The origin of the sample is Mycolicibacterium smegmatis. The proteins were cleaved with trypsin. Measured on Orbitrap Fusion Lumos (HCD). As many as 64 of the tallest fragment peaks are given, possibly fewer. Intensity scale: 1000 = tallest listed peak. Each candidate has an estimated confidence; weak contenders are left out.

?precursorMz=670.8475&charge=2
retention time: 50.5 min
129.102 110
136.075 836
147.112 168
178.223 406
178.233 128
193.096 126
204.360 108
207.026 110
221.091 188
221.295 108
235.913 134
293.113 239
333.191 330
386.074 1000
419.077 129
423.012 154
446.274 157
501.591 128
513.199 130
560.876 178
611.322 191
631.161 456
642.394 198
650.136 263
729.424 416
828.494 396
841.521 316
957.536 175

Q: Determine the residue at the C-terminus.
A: It is lysine (K).

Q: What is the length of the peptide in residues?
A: A total of 11 residues.

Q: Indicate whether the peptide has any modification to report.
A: No, nothing to report.

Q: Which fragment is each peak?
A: y1-H2O (129.10) | immonium Y (136.08) | y1 (147.11) | a2 (193.10) | b2 (221.09) | internal YE (293.11) | y2 (333.19) | y3 (446.27) | b4 (513.20) | y5 (642.39) | y6 (729.42) | y7 (828.49) | y8 (957.54)

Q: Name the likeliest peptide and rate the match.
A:
1. YGYEVSPVLWK [secure]

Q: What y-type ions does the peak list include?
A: y1, y2, y3, y5, y6, y7 and y8.